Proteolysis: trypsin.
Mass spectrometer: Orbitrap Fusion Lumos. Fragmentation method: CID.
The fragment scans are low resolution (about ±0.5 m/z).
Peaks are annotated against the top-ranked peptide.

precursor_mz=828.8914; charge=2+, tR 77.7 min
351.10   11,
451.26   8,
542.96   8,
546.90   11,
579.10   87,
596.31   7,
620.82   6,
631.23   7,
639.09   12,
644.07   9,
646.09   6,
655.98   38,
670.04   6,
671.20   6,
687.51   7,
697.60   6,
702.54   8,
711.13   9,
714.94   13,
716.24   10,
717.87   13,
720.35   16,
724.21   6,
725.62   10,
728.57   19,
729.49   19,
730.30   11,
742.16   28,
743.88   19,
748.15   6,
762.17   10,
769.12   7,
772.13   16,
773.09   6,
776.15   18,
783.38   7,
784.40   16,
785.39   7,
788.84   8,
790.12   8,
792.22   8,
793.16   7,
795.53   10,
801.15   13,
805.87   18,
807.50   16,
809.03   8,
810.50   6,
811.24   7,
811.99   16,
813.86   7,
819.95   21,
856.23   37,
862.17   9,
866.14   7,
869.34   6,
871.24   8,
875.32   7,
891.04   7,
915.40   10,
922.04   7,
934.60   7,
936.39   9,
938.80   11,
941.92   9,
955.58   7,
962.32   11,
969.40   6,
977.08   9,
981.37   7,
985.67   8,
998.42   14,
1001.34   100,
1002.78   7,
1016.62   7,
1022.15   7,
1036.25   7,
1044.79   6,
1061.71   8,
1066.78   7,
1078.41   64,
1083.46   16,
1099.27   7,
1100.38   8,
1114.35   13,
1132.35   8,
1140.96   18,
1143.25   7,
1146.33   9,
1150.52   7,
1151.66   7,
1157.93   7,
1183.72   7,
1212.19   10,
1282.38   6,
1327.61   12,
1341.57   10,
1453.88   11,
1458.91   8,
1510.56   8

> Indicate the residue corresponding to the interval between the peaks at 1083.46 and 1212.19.
gap=128.73; residue=glutamate (E); residue mass=129.04

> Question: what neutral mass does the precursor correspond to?
The m/z less the proton mass (1.00728), all multiplied by 2, is 1655.768 Da.

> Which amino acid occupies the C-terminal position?
K (lysine).

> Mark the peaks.
351.10 = y3; 579.10 = y5; 742.16 = y6; 856.23 = y7; 969.40 = y8; 1083.46 = y9; 1212.19 = y10; 1327.61 = y11; 801.15 = b7; 915.40 = b8; 1078.41 = b9; 1510.56 = b13; 724.21 = y6-H2O; 670.04 = b6-H2O; 819.95 = precursor-H2O(2+)

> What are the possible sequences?
VVMDENINYPMFGK (prob. 99%)

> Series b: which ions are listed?
b7, b8, b9 and b13.